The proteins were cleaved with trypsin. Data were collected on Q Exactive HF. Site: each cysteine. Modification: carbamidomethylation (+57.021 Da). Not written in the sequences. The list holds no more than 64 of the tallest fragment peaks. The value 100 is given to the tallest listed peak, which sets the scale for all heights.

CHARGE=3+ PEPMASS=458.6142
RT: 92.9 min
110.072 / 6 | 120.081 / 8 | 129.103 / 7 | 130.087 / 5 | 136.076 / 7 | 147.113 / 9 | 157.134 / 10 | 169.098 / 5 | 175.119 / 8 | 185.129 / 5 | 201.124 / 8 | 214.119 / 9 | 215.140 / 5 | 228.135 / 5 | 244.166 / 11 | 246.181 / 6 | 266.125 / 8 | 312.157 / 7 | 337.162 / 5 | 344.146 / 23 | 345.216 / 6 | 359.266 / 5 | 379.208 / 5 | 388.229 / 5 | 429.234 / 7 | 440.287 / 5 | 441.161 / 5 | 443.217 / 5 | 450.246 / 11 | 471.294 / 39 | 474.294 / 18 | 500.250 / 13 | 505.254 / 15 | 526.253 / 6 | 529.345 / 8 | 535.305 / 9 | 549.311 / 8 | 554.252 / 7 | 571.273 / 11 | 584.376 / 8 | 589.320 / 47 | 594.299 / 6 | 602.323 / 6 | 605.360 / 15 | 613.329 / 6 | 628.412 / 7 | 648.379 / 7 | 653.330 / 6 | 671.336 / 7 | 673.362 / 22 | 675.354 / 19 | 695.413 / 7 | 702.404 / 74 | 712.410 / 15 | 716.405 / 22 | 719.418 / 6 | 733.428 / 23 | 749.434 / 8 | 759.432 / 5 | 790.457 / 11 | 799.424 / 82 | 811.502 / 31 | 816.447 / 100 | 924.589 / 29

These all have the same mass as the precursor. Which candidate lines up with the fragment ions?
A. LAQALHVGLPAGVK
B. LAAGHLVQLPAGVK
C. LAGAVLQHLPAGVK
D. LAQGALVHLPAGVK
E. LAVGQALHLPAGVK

LAAGHLVQLPAGVK, candidate B. b and y ions that find a matching peak: 7 for A, 9 for B, 6 for C, 6 for D and 6 for E.

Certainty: 99%
Labelled peaks: 471.294 -> y5 | 811.502 -> y8 | 924.589 -> y9 | 605.360 -> b13-H2O++ | 790.457 -> b8 | 450.246 -> b5 | 157.134 -> a2 | 147.113 -> y1 | 584.376 -> y6 | 266.125 -> int(AGH) | 129.103 -> y1-H2O | 695.413 -> y7-NH3 | 246.181 -> y2 | 110.072 -> Imm-H | 185.129 -> b2 | 228.135 -> int(AGV) | 337.162 -> int(AAGH) | 130.087 -> y1-NH3 | 379.208 -> int(AGHL)